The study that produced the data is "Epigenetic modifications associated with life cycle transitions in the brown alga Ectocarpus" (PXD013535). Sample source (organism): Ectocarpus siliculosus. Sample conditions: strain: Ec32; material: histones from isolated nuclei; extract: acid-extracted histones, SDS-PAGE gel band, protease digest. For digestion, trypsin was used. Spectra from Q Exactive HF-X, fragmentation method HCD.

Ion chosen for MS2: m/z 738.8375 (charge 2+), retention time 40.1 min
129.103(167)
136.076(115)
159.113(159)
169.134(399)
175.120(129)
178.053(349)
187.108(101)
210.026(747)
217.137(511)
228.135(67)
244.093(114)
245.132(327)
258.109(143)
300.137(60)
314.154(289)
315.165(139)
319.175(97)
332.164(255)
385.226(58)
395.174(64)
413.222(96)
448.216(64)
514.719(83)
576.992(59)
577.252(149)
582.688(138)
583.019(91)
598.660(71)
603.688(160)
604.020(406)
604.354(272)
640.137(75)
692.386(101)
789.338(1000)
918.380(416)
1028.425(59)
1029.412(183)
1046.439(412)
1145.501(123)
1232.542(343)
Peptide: LMSVQEPDEEGSR
Certainty: confident, 99%
Chemical formula: C59H97N17O25S
Bonds covered: 8 of 12
From protein: Pyruvate carboxylase (PYC, D8LCR8)
Protein positions: 1035-1047
Taxon: Ectocarpus siliculosus
Precursor neutral mass: 1475.660 Da
Order not fixed by the main ion series: L1-M2, P7-E9, G11-S12
Peaks accounted for: 175.120 y1 +R; 319.175 y3 +GS; 448.216 y4 +E; 789.338 y7 +PDE; 395.174 y7^2; 918.380 y8 +E; 1046.439 y9 +Q; 1145.501 y10 +V; 1232.542 y11 +S; 245.132 b2 +LM; 332.164 b3 +S; 1028.425 y9-18; 1029.412 y9-17; 514.719 y9-18^2; 314.154 b3-18; 413.222 b4-18; 217.137 a2; 159.113 internal SV-28; 187.108 internal SV; 228.135 internal VQ; 258.109 internal QE; 315.165 internal SVQ